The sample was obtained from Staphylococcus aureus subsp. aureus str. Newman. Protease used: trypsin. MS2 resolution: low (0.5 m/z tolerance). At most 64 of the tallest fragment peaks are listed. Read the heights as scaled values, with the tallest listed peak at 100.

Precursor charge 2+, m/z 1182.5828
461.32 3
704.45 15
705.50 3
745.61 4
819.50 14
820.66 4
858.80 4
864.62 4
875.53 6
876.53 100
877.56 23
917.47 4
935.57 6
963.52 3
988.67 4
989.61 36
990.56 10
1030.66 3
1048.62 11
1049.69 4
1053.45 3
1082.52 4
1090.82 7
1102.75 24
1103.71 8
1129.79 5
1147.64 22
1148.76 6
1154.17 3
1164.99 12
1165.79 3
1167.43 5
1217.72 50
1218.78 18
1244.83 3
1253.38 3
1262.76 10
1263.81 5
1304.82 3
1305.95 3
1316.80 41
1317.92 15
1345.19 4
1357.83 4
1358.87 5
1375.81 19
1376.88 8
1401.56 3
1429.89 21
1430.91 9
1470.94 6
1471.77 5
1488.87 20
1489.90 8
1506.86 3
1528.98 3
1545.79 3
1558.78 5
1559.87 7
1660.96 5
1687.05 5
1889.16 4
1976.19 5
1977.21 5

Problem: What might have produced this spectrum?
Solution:
- ALGFSSDQEIVDLLGDNEYLR(+10.01) (99%)

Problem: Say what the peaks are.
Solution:
m/z 461.32: y3
m/z 704.45: y5
m/z 705.50: y5 13C
m/z 819.50: y6
m/z 820.66: y6 13C
m/z 876.53: y7
m/z 877.56: y7 13C
m/z 917.47: b9-H2O
m/z 935.57: b9
m/z 988.67: y17^2+
m/z 989.61: y8
m/z 990.56: y8 13C
m/z 1030.66: b10-H2O
m/z 1048.62: b10
m/z 1049.69: b10 13C
m/z 1090.82: y19^2+
m/z 1102.75: y9
m/z 1103.71: y9 13C
m/z 1129.79: b11-H2O
m/z 1147.64: b11
m/z 1148.76: b11 13C
m/z 1217.72: y10
m/z 1218.78: y10 13C
m/z 1244.83: b12-H2O
m/z 1262.76: b12
m/z 1263.81: b12 13C
m/z 1316.80: y11
m/z 1317.92: y11 13C
m/z 1357.83: b13-H2O
m/z 1358.87: b13-NH3
m/z 1375.81: b13
m/z 1376.88: b13 13C
m/z 1429.89: y12
m/z 1430.91: y12 13C
m/z 1470.94: b14-H2O
m/z 1488.87: b14
m/z 1489.90: b14 13C
m/z 1528.98: b15-NH3
m/z 1545.79: b15
m/z 1558.78: y13
m/z 1660.96: b16
m/z 1687.05: y14
m/z 1889.16: y16
m/z 1976.19: y17
m/z 1977.21: y17 13C